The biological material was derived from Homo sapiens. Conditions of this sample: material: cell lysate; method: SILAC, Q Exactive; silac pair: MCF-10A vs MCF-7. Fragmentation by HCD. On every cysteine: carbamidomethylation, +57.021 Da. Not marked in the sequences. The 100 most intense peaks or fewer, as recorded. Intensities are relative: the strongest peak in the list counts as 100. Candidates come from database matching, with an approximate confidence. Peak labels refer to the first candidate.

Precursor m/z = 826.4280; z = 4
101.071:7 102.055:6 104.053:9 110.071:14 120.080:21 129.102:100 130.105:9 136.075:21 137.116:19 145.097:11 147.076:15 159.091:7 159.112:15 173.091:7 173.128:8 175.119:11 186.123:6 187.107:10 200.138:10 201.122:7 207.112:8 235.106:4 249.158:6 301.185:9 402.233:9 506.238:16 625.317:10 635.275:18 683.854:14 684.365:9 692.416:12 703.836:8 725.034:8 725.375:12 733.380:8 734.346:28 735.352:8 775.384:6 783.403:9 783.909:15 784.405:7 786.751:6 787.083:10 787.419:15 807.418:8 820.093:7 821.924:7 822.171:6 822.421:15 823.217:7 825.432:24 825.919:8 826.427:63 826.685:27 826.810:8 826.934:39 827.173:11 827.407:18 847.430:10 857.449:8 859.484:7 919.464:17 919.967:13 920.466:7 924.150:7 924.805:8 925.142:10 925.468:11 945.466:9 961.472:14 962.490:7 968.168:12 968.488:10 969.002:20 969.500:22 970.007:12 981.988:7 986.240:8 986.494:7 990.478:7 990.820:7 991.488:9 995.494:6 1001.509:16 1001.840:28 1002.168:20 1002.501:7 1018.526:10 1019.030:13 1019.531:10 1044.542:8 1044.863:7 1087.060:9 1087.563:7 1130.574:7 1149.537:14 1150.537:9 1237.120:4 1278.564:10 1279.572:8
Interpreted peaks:
175.119 → y1 +R
506.238 → y4 +AME
635.275 → y5 +E
734.346 → y6 +V
847.430 → y7 +I
961.472 → y8 +N
1149.537 → y10 +GM
1278.564 → y11 +E
703.836 → y12^2 +K
919.464 → y16^2
969.002 → y17^2 +V
1018.526 → y18^2 +V
1087.060 → y19^2 +H
725.034 → y19^3
786.751 → y21^3 +GK
1237.120 → y22^2 +D
924.805 → y24^3 +WL
1001.509 → y26^3 +TE
783.403 → y27^4 +K
173.091 → b2 +TA
301.185 → b3 +K
402.233 → b4 +T
945.466 → b8
1130.574 → b10 +GK
683.854 → b12^2 +HV
733.380 → b13^2 +V
625.317 → b11-H2O^2
145.097 → a2
821.924 → prec-H2O^4
822.171 → prec-NH3^4
826.427 → prec^4
186.123 → internal GK
200.138 → internal AK
102.055 → imm(E)
104.053 → imm(M)
110.071 → imm(H)
120.080 → imm(F)
159.091 → imm(W)
725.375 → y19^3+i
735.352 → y6+i
787.083 → y21^3+i
787.419 → y21^3+2i
822.421 → prec-NH3^4+i
826.685 → prec^4+i
826.934 → prec^4+2i
919.967 → y16^2+i
920.466 → y16^2+2i
925.142 → y24^3+i
925.468 → y24^3+2i
969.500 → y17^2+i
970.007 → y17^2+2i
1001.840 → y26^3+i
1002.168 → y26^3+2i
1002.501 → y26^3+3i
1019.030 → y18^2+i
1019.531 → y18^2+2i
1087.563 → y19^2+i
1150.537 → y10+i
1279.572 → y11+i
Sequences that fit:
#1 TAKTEWLDGKHVVFGKVKEGMNIVEAMER (99%)
Precursor mass error: -3.7 ppm
Source protein: Peptidyl-prolyl cis-trans isomerase A (PPIA, P62937)
Organism: Homo sapiens
Precursor neutral mass: 3301.683 Da